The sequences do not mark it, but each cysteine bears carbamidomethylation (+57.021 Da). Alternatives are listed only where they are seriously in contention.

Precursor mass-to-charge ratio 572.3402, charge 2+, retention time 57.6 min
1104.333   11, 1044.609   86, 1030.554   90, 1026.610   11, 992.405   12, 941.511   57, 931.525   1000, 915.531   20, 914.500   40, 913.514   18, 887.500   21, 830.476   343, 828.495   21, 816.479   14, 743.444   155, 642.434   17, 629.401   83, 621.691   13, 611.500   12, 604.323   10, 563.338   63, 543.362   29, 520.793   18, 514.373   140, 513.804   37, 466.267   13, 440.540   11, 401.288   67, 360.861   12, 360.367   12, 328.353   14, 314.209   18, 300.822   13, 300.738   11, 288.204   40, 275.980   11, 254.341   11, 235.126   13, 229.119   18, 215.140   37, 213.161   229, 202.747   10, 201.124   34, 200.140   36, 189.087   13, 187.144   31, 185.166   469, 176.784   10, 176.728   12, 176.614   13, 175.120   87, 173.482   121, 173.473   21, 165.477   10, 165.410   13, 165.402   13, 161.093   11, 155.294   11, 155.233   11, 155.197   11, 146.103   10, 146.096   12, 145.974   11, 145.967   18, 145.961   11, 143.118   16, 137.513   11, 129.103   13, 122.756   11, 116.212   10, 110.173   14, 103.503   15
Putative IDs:
  VLTSNDLLIR (99%)
Elemental formula: C50H90N14O16; Calculated monoisotopic mass: 1142.6659 Da; Mass error: -0.1 ppm; Backbone bonds with an ion: 9 of 9; Order taken from the database: none
Ions assigned: 161.09 -> internal TS-CO, 175.12 -> y1, 185.17 -> a2, 187.14 -> internal LT-CO, 189.09 -> internal TS, 201.12 -> internal DL-CO, 213.16 -> b2, 215.14 -> internal LT, 229.12 -> internal DL, 288.20 -> y2, 314.21 -> b3, 401.29 -> y3, 466.27 -> y8²⁺, 513.80 -> y9-H2O²⁺, 514.37 -> y4, 563.34 -> prec-H2O²⁺, 629.40 -> y5, 743.44 -> y6, 830.48 -> y7, 913.51 -> y8-H2O, 914.50 -> y8-NH3, 931.53 -> y8, 1044.61 -> y9

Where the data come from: Organism: Nitratidesulfovibrio vulgaris str. Hildenborough. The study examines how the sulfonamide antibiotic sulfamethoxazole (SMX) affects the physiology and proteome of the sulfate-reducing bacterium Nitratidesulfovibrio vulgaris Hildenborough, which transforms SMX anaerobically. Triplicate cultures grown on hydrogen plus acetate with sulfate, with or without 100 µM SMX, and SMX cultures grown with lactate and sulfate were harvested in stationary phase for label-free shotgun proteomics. Sample details: strain: Hildenborough DSM 644; material: whole cell pellet; treatment: no sulfamethoxazole; dose: 0 µM; medium: hydrogen, acetate, sulfate; time: day 31, late stationary phase; extract: tryptic digest of crude extract. The proteins underwent trypsin digestion. Fragment spectra were generated by HCD and measured on Orbitrap Fusion.